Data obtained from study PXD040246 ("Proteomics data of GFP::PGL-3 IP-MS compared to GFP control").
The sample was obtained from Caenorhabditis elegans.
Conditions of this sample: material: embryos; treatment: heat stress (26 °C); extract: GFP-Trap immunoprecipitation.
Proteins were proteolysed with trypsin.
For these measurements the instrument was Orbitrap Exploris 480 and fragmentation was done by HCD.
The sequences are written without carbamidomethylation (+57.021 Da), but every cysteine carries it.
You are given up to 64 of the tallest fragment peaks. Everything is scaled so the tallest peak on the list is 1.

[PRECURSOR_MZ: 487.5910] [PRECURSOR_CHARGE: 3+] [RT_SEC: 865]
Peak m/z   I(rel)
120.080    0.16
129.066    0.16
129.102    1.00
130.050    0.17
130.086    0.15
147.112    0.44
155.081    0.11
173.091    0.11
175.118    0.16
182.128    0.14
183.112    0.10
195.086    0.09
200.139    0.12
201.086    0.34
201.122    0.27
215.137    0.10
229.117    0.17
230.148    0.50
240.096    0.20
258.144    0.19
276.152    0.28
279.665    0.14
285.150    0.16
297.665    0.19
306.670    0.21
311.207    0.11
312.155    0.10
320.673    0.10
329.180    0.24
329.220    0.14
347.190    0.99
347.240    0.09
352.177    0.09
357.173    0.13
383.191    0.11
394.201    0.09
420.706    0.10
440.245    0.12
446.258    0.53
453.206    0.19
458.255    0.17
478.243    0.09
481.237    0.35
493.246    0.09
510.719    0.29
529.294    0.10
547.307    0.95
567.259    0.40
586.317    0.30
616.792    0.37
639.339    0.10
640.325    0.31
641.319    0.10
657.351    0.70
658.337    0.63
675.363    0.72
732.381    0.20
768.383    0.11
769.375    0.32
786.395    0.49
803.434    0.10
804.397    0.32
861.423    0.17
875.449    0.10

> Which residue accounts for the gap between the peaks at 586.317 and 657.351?
The residue matching the gap of 71.034 is alanine (A), residue mass 71.037.

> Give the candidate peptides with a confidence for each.
TKVEQAEQTVAEK
Assignment confidence: 99%
Also possible: none

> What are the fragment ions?
129.102: y1-H2O, 130.086: y1-NH3, 147.112: y1, 173.091: internal AE-CO, 183.112: internal TV-H2O, 201.086: internal AE, 201.122: internal TV, 229.117: internal VE, 230.148: b2, 258.144: y2-H2O, 276.152: y2, 285.150: b5-NH3^2, 311.207: b3-H2O, 320.673: b6-NH3^2, 329.180: b6^2, 329.220: b3, 347.190: y3, 357.173: internal VEQ, 440.245: b4-H2O, 446.258: y4, 458.255: b4, 493.246: y9-H2O^2, 529.294: y5-H2O, 547.307: y5, 586.317: b5, 639.339: b6-H2O, 640.325: b6-NH3, 657.351: b6, 658.337: y6-NH3, 675.363: y6, 768.383: b7-H2O, 769.375: b7-NH3, 786.395: b7, 804.397: y7, 875.449: y8

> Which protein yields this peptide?
AAA+ ATPase domain-containing protein (CELE_F56F11.4, Q8MXF1), residues 52 to 64.